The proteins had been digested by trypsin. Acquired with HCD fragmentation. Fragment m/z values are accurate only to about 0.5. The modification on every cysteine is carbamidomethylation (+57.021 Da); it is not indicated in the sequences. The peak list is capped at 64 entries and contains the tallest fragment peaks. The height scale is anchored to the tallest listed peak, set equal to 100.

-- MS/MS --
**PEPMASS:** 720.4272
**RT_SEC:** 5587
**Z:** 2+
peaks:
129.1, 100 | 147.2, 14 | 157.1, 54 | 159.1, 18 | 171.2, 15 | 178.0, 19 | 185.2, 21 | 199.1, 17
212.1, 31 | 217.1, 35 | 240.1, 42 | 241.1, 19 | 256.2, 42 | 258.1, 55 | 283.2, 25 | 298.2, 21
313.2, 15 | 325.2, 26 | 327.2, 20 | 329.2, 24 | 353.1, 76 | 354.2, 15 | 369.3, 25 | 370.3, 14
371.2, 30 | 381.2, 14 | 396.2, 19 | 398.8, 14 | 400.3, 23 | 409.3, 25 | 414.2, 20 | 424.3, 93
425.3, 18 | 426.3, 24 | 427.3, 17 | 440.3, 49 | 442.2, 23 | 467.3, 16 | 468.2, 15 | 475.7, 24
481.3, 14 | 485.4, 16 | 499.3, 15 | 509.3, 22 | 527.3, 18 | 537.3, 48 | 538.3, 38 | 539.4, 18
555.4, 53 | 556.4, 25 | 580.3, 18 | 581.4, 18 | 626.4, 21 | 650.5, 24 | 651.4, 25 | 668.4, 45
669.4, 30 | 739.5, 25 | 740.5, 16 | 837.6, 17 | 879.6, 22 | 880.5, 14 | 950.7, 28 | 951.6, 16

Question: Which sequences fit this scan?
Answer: EQLALIAGTAVVGVV
Chance of being right: 0.99

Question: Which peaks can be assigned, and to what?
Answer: 199.1 = y2-H2O, 217.1 = y2, 240.1 = b2-H2O, 256.2 = y3-H2O, 258.1 = b2, 353.1 = b3-H2O, 371.2 = b3, 414.2 = a4, 424.3 = b4-H2O, 442.2 = b4, 527.3 = a5, 537.3 = b5-H2O, 555.4 = b5, 556.4 = b5 13C, 626.4 = y7-H2O, 650.5 = b6-H2O, 651.4 = b6-NH3, 668.4 = b6, 739.5 = b7, 740.5 = b7 13C